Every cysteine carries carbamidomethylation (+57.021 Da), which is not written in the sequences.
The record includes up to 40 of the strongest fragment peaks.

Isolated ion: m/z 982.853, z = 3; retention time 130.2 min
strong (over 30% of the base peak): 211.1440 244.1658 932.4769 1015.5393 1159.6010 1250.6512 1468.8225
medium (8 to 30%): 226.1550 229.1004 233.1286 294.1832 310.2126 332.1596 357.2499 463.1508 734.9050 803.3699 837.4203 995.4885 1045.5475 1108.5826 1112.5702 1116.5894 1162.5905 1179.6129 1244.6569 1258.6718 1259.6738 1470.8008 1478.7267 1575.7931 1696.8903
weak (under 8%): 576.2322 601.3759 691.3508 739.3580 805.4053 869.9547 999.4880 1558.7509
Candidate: MDKFTTLTGIAAPMPLVNIDTDMIIPK
Confidence in the match: almost certain, 99%
Mods: none; Molecular formula: C132H220N30O39S3; Matched intensity: 74%; Bond coverage: 14 of 26; Protein: 3-isopropylmalate dehydratase small subunit (leuD, A1B515); Residues: 1-27; Organism: Paracoccus denitrificans; Stretches of unproven order: M1-L7, T8-G9, P13-M14, D20-D22, M23-I24, P26-K27
Marked peaks:
- internal PL, 211.1440
- y2-H2O, 226.1550
- internal PM, 229.1004
- y2, 244.1658
- internal PLV, 310.2126
- y3, 357.2499
- internal DTDM, 463.1508
- y5, 601.3759
- y13^2, 734.9050
- b7, 837.4203
- y8, 932.4769
- b9, 995.4885
- y9, 1045.5475
- b10, 1108.5826
- y10, 1159.6010
- b11-NH3, 1162.5905
- b11, 1179.6129
- b12, 1250.6512
- y11, 1258.6718
- y11 iso1, 1259.6738
- y13, 1468.8225
- b14, 1478.7267
- b15-NH3, 1558.7509
- b15, 1575.7931
- y15, 1696.8903

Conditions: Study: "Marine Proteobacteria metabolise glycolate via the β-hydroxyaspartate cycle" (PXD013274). Sample source (organism): Paracoccus denitrificans PD1222. The sample: strain: PD1222; material: cells; time: mid-exponential phase; extract: SDS lysate, tryptic peptides (SP3). Proteins were subjected to digestion with trypsin. Measurements were performed with Q Exactive as the instrument.